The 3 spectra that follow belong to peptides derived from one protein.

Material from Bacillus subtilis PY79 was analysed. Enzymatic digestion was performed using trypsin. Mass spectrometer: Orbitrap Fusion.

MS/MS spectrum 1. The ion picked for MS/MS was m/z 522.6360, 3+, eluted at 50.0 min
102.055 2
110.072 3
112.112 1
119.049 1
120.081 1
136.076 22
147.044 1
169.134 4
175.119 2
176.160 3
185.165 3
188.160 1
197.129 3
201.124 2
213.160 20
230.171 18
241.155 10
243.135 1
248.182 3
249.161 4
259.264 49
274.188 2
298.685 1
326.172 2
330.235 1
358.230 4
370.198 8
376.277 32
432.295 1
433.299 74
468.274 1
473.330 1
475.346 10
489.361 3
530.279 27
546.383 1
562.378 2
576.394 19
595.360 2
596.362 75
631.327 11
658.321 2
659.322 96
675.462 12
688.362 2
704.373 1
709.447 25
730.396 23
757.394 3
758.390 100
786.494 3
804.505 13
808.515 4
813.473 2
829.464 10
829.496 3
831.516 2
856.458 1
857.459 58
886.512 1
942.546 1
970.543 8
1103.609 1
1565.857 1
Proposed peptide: (tmt)-QGDEVVIYGK(tmt)
Assignment confidence: confident
Ions assigned:
immonium E	102.055
immonium Y	136.076
int. VI-28	185.165
int. VI	213.160
tag ion	230.171
y3^2	298.685
a1	330.235
b1	358.230
y1	376.277
y2	433.299
b3	530.279
y3	596.362
a4	631.327
b4	659.322
y4	709.447
a5	730.396
b5	758.390
y5	808.515
a6	829.464
b6	857.459
a7	942.546
b7	970.543

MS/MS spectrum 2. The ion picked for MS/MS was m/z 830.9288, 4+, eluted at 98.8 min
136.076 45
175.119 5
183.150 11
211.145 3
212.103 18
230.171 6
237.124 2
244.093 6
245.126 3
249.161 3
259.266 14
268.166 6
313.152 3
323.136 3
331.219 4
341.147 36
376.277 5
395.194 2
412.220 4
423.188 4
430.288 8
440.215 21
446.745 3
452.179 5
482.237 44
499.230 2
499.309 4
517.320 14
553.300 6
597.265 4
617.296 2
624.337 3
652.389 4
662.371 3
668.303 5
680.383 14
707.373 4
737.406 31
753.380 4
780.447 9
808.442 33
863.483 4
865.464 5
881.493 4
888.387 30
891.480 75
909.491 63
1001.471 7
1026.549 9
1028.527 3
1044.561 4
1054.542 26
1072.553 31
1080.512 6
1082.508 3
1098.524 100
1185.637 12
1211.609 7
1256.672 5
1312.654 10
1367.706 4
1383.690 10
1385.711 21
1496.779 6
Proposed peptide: (tmt)-TVSYGATYIAEPNEVIATLPIGYADGYSR
Assignment confidence: confident
Ions assigned:
immonium Y	136.076
y1	175.119
int. LP-28	183.150
int. LP	211.145
int. PN	212.103
tag ion	230.171
int. NE	244.093
y2-17	245.126
int. PIG	268.166
int. EPN-18	323.136
b1	331.219
int. EPN	341.147
b2	430.288
int. PNEV	440.215
y4	482.237
b3-18	499.309
b3	517.320
int. PNEVI	553.300
y5	597.265
int. PIGYAD	617.296
int. PNEVIA	624.337
a4	652.389
b4-18	662.371
y6	668.303
b4	680.383
b5	737.406
a6	780.447
b6	808.442
a7	881.493
y8	888.387
b7-18	891.480
b7	909.491
y9	1001.471
a8	1044.561
b8-18	1054.542
b8	1072.553
y10-18	1080.512
y10	1098.524
b9	1185.637
y11	1211.609
b10	1256.672
y12	1312.654
b11-18	1367.706
y13	1383.690
b11	1385.711
y14	1496.779

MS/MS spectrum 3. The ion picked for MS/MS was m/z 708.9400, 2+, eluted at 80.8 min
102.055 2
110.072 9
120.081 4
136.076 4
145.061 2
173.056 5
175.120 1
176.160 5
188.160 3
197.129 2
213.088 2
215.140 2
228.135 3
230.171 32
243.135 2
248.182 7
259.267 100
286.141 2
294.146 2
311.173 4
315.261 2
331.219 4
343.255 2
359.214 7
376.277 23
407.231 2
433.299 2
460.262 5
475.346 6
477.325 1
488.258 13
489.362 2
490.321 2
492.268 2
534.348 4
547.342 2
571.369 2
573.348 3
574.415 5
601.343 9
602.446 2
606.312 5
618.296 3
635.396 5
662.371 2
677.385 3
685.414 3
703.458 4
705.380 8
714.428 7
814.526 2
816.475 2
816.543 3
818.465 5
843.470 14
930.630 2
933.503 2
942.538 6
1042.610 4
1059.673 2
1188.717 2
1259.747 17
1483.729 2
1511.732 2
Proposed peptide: (tmt)-EELLEVVK(tmt)
Assignment confidence: confident
Ions assigned:
immonium E	102.055
tag ion	230.171
a1	331.219
b1	359.214
y1	376.277
a2	460.262
y2	475.346
b2	488.258
a3	573.348
y3	574.415
b3	601.343
y4	703.458
b4	714.428
y5	816.543
b5	843.470
b6	942.538

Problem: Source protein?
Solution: Alanine racemase 2 (alr2, P94494).

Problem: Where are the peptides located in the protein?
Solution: EELLEVVK (146-153), TVSYGATYIAEPNEVIATLPIGYADGYSR (269-297), QGDEVVIYGK (335-344).

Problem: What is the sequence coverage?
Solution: 12% of the protein: 47 of 394 residues.